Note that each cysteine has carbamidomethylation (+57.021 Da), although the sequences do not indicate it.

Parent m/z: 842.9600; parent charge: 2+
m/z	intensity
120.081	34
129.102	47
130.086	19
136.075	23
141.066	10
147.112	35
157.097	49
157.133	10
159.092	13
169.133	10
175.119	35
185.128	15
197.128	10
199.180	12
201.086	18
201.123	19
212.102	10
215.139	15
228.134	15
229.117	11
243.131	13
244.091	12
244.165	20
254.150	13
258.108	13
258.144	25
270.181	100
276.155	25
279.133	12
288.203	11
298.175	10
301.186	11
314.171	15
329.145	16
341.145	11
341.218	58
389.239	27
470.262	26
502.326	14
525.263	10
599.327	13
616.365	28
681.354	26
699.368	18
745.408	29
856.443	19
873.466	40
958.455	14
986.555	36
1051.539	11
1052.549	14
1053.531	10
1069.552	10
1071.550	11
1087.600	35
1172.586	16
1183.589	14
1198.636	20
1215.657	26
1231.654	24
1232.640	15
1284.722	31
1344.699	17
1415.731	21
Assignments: y1+ at 147.112 | y2+ at 276.155 | y3+ at 389.239 | y4+ at 502.326 | y5+ at 616.365 | y6+ at 745.408 | y7+ at 873.466 | y8+ at 986.555 | y9+ at 1087.600 | y10+ at 1215.657 | y11+ at 1344.699 | y12+ at 1415.731 | b1+ at 157.097 | b2+ at 270.181 | b3+ at 341.218 | b4+ at 470.262 | b6+ at 699.368 | b9+ at 1069.552 | b10+ at 1183.589 | y1-NH3+ at 130.086 | y2-H2O+ at 258.144 | y7-NH3+ at 856.443 | y10-NH3+ at 1198.636 | y10-H2O++ at 599.327 | b6-H2O+ at 681.354 | b9-H2O+ at 1051.539 | a1+ at 129.102 | int. IA-CO at 157.133 | int. IA at 185.128 | int. TL-H2O at 197.128 | int. AE at 201.086 | int. TL at 215.139 | int. NL at 228.134 | int. EN at 244.091 | int. EQ at 258.108 | int. IAE at 314.171 | int. AEQ at 329.145 | b9-H2O+ isotope at 1052.549
Peptide call: (carb)-LIAEQTLQENLIEK
Estimated confidence: 99%
Elemental formula: C73H125N19O26
Calculated monoisotopic mass: 1683.9043 Da
Error: +0.7 ppm
Matched intensity: 70%
Residues whose order the peaks leave open: none

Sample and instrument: This sample is of Homo sapiens origin. Sample conditions: run type: fraction series; strain: HEK293; material: cells; dose: 250 µg peptide; fraction: 01. Proteins were cut into peptides with trypsin. Peptides were fragmented with HCD.